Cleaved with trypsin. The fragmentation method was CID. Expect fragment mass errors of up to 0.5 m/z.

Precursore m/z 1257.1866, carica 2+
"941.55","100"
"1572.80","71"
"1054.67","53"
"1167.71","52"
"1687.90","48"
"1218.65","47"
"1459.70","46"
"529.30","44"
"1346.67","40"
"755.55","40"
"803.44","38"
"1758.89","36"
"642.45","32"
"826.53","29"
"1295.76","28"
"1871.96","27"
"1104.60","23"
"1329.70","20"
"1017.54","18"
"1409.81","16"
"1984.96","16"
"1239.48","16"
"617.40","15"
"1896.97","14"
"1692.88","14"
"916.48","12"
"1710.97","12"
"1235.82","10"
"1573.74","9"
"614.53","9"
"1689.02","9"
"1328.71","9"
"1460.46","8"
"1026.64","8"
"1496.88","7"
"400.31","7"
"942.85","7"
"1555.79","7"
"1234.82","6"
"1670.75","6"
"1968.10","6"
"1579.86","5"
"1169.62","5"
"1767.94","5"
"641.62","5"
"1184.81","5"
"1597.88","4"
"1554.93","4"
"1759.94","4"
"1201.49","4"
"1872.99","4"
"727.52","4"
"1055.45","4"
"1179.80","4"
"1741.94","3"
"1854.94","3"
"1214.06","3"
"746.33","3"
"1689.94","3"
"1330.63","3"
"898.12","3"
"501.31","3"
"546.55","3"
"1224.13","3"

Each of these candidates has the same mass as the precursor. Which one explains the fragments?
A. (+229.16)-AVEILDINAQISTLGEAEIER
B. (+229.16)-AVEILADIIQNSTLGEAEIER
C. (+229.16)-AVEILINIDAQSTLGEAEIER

B, which is (+229.16)-AVEILADIIQNSTLGEAEIER. Compare the matched b and y ions: 21 for A, 31 for B and 21 for C.

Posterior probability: 99%
Peaks accounted for:
617.40  y5
746.33  y6
803.44  y7
916.48  y8
1017.54  y9
1104.60  y10
1218.65  y11
1346.67  y12
1459.70  y13
1572.80  y14
1687.90  y15
1758.89  y16
1871.96  y17
1984.96  y18
400.31  b2
529.30  b3
642.45  b4
755.55  b5
826.53  b6
941.55  b7
1054.67  b8
1167.71  b9
1295.76  b10
1409.81  b11
1496.88  b12
1597.88  b13
1710.97  b14
1767.94  b15
1896.97  b16
1968.10  b17
1201.49  y11-NH3
1328.71  y12-H2O
1329.70  y12-NH3
1554.93  y14-H2O
1555.79  y14-NH3
1670.75  y15-NH3
1741.94  y16-NH3
1854.94  y17-NH3
1579.86  b13-H2O
1692.88  b14-H2O
501.31  a3
614.53  a4
727.52  a5
1026.64  a8
1330.63  y12-NH3 isotope
1573.74  y14 isotope
1689.02  y15 isotope
1759.94  y16 isotope
1872.99  y17 isotope